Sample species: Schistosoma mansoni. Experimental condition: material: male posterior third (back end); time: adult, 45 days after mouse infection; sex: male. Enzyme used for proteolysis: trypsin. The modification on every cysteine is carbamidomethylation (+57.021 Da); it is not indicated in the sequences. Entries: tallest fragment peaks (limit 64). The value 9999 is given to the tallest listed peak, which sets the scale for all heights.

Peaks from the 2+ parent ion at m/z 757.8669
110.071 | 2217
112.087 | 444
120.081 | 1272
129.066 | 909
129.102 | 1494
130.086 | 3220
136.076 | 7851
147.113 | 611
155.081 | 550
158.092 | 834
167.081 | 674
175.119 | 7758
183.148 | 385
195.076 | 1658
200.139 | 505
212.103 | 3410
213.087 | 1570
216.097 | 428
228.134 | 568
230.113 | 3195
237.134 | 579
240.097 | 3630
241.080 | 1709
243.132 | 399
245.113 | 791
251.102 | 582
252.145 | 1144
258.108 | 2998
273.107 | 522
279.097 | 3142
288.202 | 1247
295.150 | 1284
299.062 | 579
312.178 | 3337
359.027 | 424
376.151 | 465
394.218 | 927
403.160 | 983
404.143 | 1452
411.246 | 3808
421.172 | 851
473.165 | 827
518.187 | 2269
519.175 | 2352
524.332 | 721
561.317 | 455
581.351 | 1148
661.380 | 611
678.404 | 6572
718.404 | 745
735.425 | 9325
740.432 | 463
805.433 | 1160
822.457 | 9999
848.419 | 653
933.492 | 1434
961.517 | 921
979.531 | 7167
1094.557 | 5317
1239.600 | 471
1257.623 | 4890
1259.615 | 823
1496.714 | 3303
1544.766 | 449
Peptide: QEYDE(+14.02)SGPAIVHR (0.85)
Formula: C65H99N19O23 | Calculated mass: 1513.7161 Da | Matched intensity: 55% | Cleavages seen: 7 of 12 | Protein: Actin (A0A3Q0KUT3) | Organism: Schistosoma mansoni | Neutral mass: 1513.719 Da | Order taken from the database: Q1-E2, E5-A9
Peak assignments: y(1) +R (175.119) | y(2) +H (312.178) | y(3) +V (411.246) | y(4) +I (524.332) | y(9) (979.531) | y(10) +D (1094.557) | y(11) +Y (1257.623) | b(2) +QE (258.108) | b(3) +Y (421.172) | y(1)-NH3 (158.092) | y(2)-NH3 (295.150) | y(3)-NH3 (394.218) | y(9)-H2O (961.517) | y(11)-H2O (1239.600) | b(2)-H2O (240.097) | b(2)-NH3 (241.080) | b(3)-H2O (403.160) | b(3)-NH3 (404.143) | b(4)-H2O (518.187) | b(4)-NH3 (519.175) | a(2) (230.113) | int GP (155.081) | int VH (237.134) | int YD-CO (251.102) | int YD (279.097) | imm. H (110.071) | imm. R-NH3 (112.087) | imm. Y (136.076)